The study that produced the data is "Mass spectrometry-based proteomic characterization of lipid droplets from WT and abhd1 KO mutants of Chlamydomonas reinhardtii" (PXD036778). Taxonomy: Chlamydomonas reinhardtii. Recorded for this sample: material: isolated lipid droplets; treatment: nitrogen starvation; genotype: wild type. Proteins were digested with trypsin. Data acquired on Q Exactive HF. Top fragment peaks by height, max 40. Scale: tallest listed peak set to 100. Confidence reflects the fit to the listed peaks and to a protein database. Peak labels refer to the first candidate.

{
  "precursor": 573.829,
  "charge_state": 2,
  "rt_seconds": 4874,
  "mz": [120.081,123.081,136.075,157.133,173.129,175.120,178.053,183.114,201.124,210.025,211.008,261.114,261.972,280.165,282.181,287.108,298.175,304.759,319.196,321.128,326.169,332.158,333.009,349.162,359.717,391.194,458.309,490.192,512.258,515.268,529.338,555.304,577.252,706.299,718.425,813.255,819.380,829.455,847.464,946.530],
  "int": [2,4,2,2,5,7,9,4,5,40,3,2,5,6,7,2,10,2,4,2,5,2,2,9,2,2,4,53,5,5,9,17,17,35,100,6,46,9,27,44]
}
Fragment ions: y1 at 175.120, y4 at 458.309, y6 at 718.425, y6(2+) at 359.717, y7 at 847.464, y8 at 946.530, b2 at 201.124, y7-18 at 829.455, b2-18 at 183.114, b3-18 at 282.181, a2 at 173.129, internal-VEP at 326.169, internal-PYA at 332.158, imm(Y) at 136.075
Best hit: VTVEPYAVLR (prob. 0.99)
Mods: none | Formula: C53H87N13O15 | Calculated mass: 1145.6445 Da | Share of listed intensity explained: 43% | Backbone bonds with an ion: 5 of 9 | Observed mass: 1145.643 Da